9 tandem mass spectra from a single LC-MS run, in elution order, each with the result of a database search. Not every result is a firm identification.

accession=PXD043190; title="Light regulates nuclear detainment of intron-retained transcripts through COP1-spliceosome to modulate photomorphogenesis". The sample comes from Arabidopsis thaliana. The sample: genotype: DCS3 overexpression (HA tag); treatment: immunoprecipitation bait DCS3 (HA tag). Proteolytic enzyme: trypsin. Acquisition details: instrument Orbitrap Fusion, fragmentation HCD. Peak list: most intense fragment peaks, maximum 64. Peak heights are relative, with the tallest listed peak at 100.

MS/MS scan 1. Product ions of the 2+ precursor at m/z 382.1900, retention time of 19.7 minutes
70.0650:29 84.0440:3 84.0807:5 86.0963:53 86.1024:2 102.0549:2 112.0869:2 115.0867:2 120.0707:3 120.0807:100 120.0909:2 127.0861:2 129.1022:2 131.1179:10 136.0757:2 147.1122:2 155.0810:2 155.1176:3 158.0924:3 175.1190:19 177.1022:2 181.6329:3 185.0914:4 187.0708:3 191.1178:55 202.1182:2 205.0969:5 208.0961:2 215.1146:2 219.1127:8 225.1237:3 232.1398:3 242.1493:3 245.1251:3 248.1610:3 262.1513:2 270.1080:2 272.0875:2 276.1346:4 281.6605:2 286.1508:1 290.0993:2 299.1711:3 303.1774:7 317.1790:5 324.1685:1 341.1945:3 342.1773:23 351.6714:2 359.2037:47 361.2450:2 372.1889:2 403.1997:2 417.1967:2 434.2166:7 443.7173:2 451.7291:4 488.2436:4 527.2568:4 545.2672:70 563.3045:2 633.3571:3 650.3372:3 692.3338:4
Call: AFGEPSR, probability 70%
Peak labels:
- immonium P, 70.0650
- immonium E-H2O, 84.0440
- immonium E, 102.0549
- immonium R-NH3, 112.0869
- immonium F, 120.0807
- y1-NH3, 158.0924
- y1, 175.1190
- FG-CO internal, 177.1022
- PS internal, 185.0914
- GE internal, 187.0708
- a2, 191.1178
- FG internal, 205.0969
- b2, 219.1127
- y2-NH3, 245.1251
- y2, 262.1513
- b3, 276.1346
- y3-H2O, 341.1945
- y3-NH3, 342.1773
- y3, 359.2037
- y4, 488.2436
- y5-H2O, 527.2568
- y5, 545.2672
- y6, 692.3338

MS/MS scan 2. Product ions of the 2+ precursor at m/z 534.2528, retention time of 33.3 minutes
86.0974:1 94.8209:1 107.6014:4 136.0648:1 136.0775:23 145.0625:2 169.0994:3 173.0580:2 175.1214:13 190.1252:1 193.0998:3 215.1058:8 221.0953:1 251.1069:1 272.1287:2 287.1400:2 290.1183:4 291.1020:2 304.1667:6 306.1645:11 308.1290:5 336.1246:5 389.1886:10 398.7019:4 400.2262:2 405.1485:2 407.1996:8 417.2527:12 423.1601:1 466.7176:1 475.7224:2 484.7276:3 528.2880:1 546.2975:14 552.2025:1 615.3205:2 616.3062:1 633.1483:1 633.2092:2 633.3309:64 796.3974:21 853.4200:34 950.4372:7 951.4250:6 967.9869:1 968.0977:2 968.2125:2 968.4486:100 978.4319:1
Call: no peptide assigned

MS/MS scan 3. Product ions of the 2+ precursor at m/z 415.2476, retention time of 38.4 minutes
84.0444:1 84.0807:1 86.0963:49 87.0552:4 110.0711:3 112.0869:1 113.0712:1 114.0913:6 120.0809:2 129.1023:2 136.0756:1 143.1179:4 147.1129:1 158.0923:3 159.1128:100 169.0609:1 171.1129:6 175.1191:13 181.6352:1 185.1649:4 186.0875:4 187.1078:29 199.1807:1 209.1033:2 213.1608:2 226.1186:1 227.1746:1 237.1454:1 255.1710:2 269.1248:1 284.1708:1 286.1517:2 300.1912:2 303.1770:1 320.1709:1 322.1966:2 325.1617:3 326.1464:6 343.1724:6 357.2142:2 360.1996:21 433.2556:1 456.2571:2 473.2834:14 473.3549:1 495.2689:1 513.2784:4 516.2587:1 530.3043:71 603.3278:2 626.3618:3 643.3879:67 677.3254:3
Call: VSIGNALR, probability 55%
Peak labels:
- immonium L/I, 86.0963
- immonium N, 87.0552
- immonium R-NH3, 112.0869
- IG-CO internal, 143.1179
- y1-NH3, 158.0923
- a2, 159.1128
- IG internal, 171.1129
- y1, 175.1191
- NA internal, 186.0875
- b2, 187.1078
- y4^2+, 237.1454
- b3, 300.1912
- y6^2+, 322.1966
- b4, 357.2142
- y4-NH3, 456.2571
- y4, 473.2834
- y5-NH3, 513.2784
- y5, 530.3043
- y6-NH3, 626.3618
- y6, 643.3879

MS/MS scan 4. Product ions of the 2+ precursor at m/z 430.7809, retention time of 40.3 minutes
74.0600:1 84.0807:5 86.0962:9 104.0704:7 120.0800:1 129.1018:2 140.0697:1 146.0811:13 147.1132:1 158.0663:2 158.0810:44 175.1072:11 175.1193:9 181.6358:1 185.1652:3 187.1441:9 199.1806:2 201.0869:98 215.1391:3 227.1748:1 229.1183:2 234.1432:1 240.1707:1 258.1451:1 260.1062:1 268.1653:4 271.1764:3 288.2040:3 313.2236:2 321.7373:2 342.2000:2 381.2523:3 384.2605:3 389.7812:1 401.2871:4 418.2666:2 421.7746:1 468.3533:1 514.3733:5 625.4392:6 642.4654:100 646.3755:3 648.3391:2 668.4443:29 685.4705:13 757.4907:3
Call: no reliable match

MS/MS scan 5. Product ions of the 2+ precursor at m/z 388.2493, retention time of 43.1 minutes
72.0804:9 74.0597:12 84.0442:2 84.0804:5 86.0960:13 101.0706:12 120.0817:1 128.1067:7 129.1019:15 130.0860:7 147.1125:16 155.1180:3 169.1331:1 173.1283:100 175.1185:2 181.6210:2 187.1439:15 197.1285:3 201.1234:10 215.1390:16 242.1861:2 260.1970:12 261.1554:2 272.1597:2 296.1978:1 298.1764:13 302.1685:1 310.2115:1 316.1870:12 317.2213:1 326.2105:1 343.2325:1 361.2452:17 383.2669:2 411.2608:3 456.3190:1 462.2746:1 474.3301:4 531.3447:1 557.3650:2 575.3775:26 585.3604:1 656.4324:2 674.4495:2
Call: TVTLTLK, probability 95%
Matched intensity: 87%
Peak labels:
- immonium V, 72.0804
- a1, 74.0597
- immonium K-NH3, 84.0804
- immonium L/I, 86.0960
- y1-H2O, 129.1019
- y1-NH3, 130.0860
- y1, 147.1125
- a2, 173.1283
- TL-CO internal, 187.1439
- TL-H2O internal, 197.1285
- b2, 201.1234
- TL internal, 215.1390
- y2-H2O, 242.1861
- y2, 260.1970
- TLT-H2O internal, 298.1764
- b3, 302.1685
- TLT internal, 316.1870
- y3-H2O, 343.2325
- y3, 361.2452
- y4-H2O, 456.3190
- y4, 474.3301
- y5-H2O, 557.3650
- y5, 575.3775
- y6-H2O, 656.4324
- y6, 674.4495

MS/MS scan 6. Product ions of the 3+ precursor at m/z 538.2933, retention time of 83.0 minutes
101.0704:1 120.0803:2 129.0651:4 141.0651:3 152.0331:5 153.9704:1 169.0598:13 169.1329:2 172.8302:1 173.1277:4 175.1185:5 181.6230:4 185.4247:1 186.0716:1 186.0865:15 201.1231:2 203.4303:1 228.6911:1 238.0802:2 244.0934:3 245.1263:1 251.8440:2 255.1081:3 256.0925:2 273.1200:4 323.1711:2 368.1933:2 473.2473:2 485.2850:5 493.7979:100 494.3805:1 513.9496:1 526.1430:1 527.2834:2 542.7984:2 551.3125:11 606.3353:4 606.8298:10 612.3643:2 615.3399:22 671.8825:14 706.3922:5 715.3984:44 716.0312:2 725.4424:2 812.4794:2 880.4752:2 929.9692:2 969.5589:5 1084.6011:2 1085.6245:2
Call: unknown

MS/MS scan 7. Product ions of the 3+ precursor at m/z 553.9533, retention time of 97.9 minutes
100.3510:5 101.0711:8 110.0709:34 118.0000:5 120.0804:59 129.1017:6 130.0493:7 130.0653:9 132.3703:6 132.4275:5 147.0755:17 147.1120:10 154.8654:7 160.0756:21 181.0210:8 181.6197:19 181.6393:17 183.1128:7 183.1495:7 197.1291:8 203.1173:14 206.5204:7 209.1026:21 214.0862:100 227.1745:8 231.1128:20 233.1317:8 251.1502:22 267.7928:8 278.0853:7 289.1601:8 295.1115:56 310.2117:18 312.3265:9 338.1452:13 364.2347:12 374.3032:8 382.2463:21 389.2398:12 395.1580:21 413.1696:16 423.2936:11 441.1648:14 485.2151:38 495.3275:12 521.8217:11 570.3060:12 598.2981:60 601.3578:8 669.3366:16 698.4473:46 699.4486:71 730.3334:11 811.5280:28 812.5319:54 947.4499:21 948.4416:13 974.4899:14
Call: unassigned

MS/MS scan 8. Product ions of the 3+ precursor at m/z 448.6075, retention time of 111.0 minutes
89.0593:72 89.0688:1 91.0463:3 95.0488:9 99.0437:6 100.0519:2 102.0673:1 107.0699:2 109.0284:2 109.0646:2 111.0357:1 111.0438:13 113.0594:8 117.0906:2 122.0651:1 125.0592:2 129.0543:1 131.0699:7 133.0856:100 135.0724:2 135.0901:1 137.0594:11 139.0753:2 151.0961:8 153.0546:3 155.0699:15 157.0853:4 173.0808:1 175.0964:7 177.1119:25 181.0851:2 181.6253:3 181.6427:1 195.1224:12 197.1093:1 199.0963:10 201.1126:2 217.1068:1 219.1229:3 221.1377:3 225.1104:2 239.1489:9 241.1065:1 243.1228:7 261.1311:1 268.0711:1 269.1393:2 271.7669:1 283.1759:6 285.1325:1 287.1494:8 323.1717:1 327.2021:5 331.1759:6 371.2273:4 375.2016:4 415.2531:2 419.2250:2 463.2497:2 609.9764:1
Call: unknown

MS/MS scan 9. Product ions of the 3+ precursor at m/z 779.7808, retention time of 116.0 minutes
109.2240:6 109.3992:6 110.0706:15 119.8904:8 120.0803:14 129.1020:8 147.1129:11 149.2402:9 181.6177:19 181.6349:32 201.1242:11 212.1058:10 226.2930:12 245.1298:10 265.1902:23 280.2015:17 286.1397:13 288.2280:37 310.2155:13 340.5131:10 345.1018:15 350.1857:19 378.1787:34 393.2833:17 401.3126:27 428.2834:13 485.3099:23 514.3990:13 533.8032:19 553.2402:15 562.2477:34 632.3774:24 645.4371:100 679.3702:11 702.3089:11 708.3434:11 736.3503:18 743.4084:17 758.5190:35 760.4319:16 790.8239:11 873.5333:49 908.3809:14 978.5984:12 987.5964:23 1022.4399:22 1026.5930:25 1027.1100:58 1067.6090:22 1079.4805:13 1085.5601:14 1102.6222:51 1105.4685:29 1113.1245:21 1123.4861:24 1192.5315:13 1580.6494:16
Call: LGDPVLRPFLQDIIQFGPLAK, probability 90%
Matched intensity: 19%
Peak labels:
- immonium F, 120.0803
- y1-H2O, 129.1020
- y1, 147.1129
- y2-NH3, 201.1242
- b3, 286.1397
- y4, 428.2834
- y5, 485.3099
- y6, 632.3774
- y7-NH3, 743.4084
- y7, 760.4319
- y8, 873.5333
- y18^2+, 1026.5930